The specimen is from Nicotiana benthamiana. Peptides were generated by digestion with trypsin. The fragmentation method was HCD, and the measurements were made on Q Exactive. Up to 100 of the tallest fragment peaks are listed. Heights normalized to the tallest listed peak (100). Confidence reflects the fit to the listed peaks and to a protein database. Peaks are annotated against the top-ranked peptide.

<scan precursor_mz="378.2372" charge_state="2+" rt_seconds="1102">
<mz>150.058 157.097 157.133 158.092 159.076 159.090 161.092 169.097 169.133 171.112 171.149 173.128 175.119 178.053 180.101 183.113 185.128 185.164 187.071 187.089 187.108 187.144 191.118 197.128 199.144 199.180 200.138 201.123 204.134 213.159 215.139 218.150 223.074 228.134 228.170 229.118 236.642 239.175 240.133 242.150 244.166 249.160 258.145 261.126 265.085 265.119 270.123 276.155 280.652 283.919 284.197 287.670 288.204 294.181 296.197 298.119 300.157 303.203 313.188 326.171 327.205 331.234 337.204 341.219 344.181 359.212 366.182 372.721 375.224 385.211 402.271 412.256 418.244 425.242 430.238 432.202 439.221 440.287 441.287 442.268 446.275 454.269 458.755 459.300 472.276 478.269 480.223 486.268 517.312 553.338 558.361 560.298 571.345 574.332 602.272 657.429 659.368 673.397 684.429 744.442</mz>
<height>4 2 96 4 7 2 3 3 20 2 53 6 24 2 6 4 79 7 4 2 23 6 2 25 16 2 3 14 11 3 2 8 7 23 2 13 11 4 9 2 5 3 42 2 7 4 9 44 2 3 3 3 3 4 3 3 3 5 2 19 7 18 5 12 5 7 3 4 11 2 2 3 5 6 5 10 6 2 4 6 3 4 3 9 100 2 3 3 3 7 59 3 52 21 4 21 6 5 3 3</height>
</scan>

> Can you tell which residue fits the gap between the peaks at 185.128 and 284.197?
The gap equals 99.069 and corresponds to valine (V), which has a residue mass of 99.068.

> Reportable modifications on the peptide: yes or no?
Nope.

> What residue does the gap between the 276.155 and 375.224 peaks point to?
Taking the difference yields 99.069, in agreement with valine (V), residue mass 99.068.

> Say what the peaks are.
276.155 = y2 +EK | 375.224 = y3 +V | 472.276 = y4 +P | 236.642 = y4²⁺ | 571.345 = y5 +V | 684.429 = y6 +L | 185.128 = b2 +AL | 284.197 = b3 +V | 258.145 = y2-H2O | 454.269 = y4-H2O | 553.338 = y5-H2O | 157.133 = a2 | 169.133 = int(VP-CO) | 185.164 = int(LV-CO) | 197.128 = int(VP) | 201.123 = int(VE-CO) | 213.159 = int(LV) | 229.118 = int(VE) | 296.197 = int(VPV) | 326.171 = int(PVE) | 425.242 = int(VPVE)

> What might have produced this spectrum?
ALVPVEK
Estimated confidence: 0.95
Close rivals: nothing close

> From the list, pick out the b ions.
b2 and b3.

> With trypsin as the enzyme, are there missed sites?
Zero.

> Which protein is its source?
Remorin-like (LOC104221604, A0A1U7W1A6, Nicotiana sylvestris), residues 44 to 50.